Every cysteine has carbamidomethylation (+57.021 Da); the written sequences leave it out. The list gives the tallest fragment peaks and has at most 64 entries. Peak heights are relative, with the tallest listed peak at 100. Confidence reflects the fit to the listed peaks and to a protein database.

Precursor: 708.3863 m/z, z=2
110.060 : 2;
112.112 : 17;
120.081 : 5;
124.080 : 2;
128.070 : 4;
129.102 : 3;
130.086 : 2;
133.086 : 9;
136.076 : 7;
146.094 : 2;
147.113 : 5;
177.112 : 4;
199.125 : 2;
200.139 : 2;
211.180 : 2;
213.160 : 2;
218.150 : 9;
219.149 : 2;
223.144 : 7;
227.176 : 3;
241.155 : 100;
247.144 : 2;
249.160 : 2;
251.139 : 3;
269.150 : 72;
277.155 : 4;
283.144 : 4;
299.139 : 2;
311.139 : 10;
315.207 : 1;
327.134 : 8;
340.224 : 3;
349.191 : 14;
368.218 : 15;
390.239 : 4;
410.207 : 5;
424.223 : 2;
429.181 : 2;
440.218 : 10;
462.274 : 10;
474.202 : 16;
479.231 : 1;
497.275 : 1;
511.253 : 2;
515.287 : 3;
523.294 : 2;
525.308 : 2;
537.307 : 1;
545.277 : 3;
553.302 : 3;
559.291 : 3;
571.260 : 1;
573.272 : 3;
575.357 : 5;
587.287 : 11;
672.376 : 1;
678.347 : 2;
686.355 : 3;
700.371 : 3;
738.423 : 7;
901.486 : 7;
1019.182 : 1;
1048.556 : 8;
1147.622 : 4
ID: (+26.02)-ELVFYYLIMAK
Chance of being right: 90%
Alternatives: nothing close
Mods: an acetaldehyde adduct on the N-terminus; Cleavages seen: 9 of 10; Source protein: Alpha-2-macroglobulin (A2M, Q7SIH1); Organism: Bos taurus; Neutral mass: 1414.758 Da
Ion assignments: 241.155 a2, 269.150 b2, 474.202 internal FYY, 368.218 b3, 349.191 y3, 587.287 internal FYYL, 440.218 internal YYL, 311.139 internal FY, 462.274 y4, 218.150 y2, 1048.556 y8, 327.134 internal YY, 738.423 y6, 901.486 y7, 136.076 imm. Y, 147.113 y1, 120.081 imm. F, 575.357 y5, 410.207 internal VFY, 277.155 internal YL, 283.144 internal FY-CO, 128.070 a1, 1147.622 y9, 390.239 internal YLI, 515.287 b4, 227.176 internal LI, 129.102 y1-H2O, 573.272 internal VFYY, 553.302 internal YYLI, 340.224 a3, 251.139 b2-H2O, 299.139 internal YY-CO, 200.139 y2-H2O, 247.144 internal VF, 130.086 y1-NH3, 249.160 internal YL-CO, 523.294 internal LVFY, 219.149 internal VF-CO, 678.347 b5, 213.160 internal LV, 497.275 b4-H2O

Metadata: Taxonomy: Homo sapiens. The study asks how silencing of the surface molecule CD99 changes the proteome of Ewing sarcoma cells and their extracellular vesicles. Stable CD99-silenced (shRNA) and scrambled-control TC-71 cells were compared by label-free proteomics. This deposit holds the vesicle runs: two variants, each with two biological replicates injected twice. Experimental condition: strain: TC-71; material: extracellular vesicles from cell culture medium; health: Ewing sarcoma; medium: IMDM with 10% vesicle-depleted fetal bovine serum; time: 24 h conditioning; extract: RIPA lysate, tryptic digest. The digestion used trypsin. The measurements were made on Q Exactive.